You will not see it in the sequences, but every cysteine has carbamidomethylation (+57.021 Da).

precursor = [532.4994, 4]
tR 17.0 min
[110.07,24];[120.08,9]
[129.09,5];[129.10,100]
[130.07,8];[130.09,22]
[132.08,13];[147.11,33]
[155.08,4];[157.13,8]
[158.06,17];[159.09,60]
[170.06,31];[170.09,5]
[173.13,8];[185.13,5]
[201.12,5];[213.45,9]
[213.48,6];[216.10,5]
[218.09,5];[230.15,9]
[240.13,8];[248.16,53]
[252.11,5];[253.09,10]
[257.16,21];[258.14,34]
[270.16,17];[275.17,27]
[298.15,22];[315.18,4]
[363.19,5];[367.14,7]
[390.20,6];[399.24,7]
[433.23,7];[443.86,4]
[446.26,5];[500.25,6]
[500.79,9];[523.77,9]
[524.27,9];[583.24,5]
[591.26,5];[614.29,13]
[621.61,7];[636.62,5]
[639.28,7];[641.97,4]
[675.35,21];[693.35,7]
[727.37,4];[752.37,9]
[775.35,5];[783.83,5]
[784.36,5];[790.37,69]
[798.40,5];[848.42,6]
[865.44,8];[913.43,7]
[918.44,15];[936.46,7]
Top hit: WKNMEKEHMDAINHDTK [firm, 99%]
Mods: none
Monoisotopic mass: 2125.9673 Da
Error: +0.5 ppm
Backbone bonds with an ion: 11 of 16
From protein: Structural maintenance of chromosomes protein 3 (SMC3, Q9UQE7)
Observed mass: 2125.968 Da
Ions assigned: 129.10 y1-H2O | 159.09 imm(W) | 248.16 y2 | 147.11 y1 | 110.07 imm(H) | 130.09 y1-NH3 | 298.15 b2-NH3 | 614.29 y5 | 230.15 y2-H2O | 367.14 NHD internal | 913.43 y8 | 500.25 y4 | 363.19 y3 | 784.36 y13++ | 591.26 y10++ | 798.40 y7 | 775.35 y13-H2O++ | 727.37 y6 | 315.18 b2 | 443.86 b10+++

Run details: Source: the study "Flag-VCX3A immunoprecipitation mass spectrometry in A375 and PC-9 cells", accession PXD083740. The sample analysed here came from Homo sapiens. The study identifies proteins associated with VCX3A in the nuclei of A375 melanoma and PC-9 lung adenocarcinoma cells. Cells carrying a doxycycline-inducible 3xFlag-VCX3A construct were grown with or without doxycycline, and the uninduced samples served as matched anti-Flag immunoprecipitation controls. Experimental condition: material: nuclear extract; genotype: doxycycline-inducible 3xFlag-VCX3A; extract: anti-Flag immunoprecipitate. The protein sample was treated with trypsin for digestion. Run on Q Exactive HF, fragmented with HCD.